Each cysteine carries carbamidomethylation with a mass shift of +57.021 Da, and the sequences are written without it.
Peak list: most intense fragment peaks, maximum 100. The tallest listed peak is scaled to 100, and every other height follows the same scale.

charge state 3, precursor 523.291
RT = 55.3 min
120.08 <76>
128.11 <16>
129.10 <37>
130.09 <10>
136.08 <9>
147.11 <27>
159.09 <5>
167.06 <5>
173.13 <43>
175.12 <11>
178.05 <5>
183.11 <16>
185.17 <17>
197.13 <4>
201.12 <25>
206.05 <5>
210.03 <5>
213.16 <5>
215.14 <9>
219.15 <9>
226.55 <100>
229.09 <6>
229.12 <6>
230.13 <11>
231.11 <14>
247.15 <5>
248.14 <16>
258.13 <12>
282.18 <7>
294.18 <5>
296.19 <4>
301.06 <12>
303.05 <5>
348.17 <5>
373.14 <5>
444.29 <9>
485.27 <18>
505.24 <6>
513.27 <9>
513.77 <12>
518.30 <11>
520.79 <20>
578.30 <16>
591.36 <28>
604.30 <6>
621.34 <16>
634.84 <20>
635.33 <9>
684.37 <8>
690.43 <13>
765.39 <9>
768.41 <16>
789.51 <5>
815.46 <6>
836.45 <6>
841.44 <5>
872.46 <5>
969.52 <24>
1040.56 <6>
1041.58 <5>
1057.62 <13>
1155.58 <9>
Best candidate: VTVIDAPGHRDFIK
Certainty: 99%
PTMs: none
Elemental formula: C71H114N20O20
Theoretical neutral mass: 1566.8518 Da
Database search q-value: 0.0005
Neutral mass: 1566.851 Da
Order not fixed by the main ion series: V1-T2, P7-G8, H9-I13
Peak labels:
- imm(F), 120.08
- a2, 173.13
- y1-18, 129.10
- y1, 147.11
- b2, 201.12
- y8, 969.52
- y9(2+), 520.79
- y11(2+), 634.84
- y8(2+), 485.27
- y10(2+), 578.30
- b2-18, 183.11
- y1-17, 130.09
- y10, 1155.58
- y12(2+), 684.37
- b3-18, 282.18
- y9, 1040.56
- y6, 815.46

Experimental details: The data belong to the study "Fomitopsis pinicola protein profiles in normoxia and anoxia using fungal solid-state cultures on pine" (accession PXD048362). The sample analysed here came from Fomitopsis pinicola. Protease for the digest: trypsin. Acquisition instrument: Orbitrap Exploris 480.